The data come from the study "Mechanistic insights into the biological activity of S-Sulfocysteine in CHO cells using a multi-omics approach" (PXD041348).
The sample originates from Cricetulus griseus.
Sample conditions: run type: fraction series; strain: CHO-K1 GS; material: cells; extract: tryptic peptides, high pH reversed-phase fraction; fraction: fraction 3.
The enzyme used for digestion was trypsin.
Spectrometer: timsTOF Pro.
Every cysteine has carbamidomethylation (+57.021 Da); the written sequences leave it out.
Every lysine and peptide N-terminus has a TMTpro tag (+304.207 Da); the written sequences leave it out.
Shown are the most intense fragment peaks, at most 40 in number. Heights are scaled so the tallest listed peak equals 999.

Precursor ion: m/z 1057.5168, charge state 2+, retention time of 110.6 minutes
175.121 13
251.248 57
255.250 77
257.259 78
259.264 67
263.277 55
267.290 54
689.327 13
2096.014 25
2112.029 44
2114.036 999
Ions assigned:
2114.04,p
689.33,y_5
175.12,y_1
Ranked matches:
- SFESTVGQGLDTYSYR (60%)
Observed mass: 2113.019 Da